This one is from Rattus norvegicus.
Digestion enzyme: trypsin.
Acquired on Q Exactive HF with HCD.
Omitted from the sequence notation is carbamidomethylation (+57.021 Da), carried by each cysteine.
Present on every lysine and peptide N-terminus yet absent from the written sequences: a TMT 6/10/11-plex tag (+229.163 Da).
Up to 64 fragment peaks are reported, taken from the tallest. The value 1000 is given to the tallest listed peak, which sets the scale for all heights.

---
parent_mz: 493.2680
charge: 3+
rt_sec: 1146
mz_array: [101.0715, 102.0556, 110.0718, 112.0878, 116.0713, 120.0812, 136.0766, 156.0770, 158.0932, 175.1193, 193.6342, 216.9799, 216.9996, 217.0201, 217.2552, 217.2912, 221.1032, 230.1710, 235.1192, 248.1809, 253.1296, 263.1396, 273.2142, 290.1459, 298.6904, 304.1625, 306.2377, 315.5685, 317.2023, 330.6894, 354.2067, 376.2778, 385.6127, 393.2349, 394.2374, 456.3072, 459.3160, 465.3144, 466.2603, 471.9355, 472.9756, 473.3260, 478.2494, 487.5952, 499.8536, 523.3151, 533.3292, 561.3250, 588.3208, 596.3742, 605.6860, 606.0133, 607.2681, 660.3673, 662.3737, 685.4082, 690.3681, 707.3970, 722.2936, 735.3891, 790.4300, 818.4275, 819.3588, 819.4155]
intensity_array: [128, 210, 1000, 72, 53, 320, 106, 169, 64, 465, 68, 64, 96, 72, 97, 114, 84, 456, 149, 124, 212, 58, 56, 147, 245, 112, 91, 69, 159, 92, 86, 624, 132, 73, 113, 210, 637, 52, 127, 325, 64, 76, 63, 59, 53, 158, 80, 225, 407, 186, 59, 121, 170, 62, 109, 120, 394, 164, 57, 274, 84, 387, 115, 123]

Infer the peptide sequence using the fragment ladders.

The precursor at m/z 493.2680, charge 3+, has a neutral mass of 1476.782 Da.

Take water plus a proton (19.018) as the start and read the y series from the C-terminus:
y1 376.2778: +357.2600 = K(+229.16)
y2 523.3151: +147.0373 = M(+15.99)
y3 660.3673: +137.0522 = H
Mass difference, last y ion to MH+: 817.42 = an unread stretch

For the b series, read from the N-terminus and start from a proton (1.007):
b1 317.2023: +316.1950 = S with the terminal +229.16
b3 561.3250: +244.1227 = a mass that would fit F + P, or L/I + M
b4 690.3681: +129.0431 = E
b5 818.4275: +128.0594 = Q
Mass difference, last b ion to MH+ minus H2O: 641.35 = an unread stretch

Together the steps give S[244.1227 Da]EQHM[+15.9949]K, with each open stretch written as its mass.

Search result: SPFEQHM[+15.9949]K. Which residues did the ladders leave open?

- PF: calculated 244.121, observed 244.1227
Calculated mass 1476.780 Da; observed 1476.782 Da.

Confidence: high, 99%
Interpreted peaks: y1 at 376.2778, y2 at 523.3151, y3 at 660.3673, y3^2+ at 330.6894, b1 at 317.2023, b3 at 561.3250, b4 at 690.3681, b5 at 818.4275, b6^2+ at 478.2494, y2-CH4SO at 459.3160, y3-CH4SO at 596.3742, y3-CH4SO^2+ at 298.6904, a3 at 533.3292, a4 at 662.3737, a5 at 790.4300, precursor-CH4SO^3+ at 471.9355, precursor-NH3^3+ at 487.5952, immonium Q at 101.0715, immonium E at 102.0556, immonium H at 110.0718, immonium F at 120.0812, cleaved tag at 230.1710